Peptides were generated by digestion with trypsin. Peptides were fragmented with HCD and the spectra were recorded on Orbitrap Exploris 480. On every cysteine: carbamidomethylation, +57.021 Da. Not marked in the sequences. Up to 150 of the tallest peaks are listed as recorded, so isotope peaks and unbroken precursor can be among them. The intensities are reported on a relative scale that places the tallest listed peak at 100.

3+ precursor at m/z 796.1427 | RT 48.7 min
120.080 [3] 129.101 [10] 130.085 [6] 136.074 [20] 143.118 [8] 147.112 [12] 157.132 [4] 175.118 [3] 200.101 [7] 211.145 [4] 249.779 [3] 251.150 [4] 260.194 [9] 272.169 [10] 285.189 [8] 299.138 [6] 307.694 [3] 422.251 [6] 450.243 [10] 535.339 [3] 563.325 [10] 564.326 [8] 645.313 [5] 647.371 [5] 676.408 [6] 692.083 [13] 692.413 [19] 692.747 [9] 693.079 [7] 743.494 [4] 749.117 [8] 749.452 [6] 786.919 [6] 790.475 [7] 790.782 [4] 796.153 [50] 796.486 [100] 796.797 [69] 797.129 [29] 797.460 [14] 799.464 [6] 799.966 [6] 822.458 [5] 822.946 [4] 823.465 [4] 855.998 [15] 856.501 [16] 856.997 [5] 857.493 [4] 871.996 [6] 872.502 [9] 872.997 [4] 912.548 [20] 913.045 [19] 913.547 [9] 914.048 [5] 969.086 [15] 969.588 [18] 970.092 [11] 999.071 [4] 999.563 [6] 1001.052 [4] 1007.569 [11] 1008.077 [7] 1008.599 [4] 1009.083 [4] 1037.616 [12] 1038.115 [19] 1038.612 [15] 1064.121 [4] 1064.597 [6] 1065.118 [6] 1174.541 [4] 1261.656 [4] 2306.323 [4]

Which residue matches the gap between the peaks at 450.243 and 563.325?
For a gap of 113.082, the match is leucine or isoleucine (L/I), with residue mass 113.084.

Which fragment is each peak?
912.548 y17²⁺, 1038.115 y19²⁺+i, 913.045 y17²⁺+i, 969.588 y18²⁺+i, 856.501 y16²⁺+i, 855.998 y16²⁺, 969.086 y18²⁺, 1038.612 y19²⁺+2i, 147.112 y1, 1037.616 y19²⁺, 970.092 y18²⁺+2i, 1007.569 b20²⁺, 563.325 b6, 129.101 y1-H2O, 450.243 b5, 872.502 b17²⁺+i, 913.547 y17²⁺+2i, 260.194 y2, 564.326 b6+i, 200.101 b3, 1008.077 b20²⁺+i, 799.464 y15²⁺, 871.996 b17²⁺, 130.085 y1-NH3, 799.966 y15²⁺+i, 422.251 a5, 676.408 b7, 822.458 b16²⁺, 856.997 y16²⁺+2i, 914.048 y17²⁺+3i, 872.997 b17²⁺+2i, 1064.121 b21²⁺, 743.494 y7, 857.493 y16²⁺+3i, 251.150 int. IH

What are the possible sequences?
AAGIHLILATQRPSVDVITGLIK [99%]

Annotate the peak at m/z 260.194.
The identity of the m/z 260.194 peak is y2: the last 2 residues (IK), charge 1+.

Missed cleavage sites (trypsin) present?
None were missed.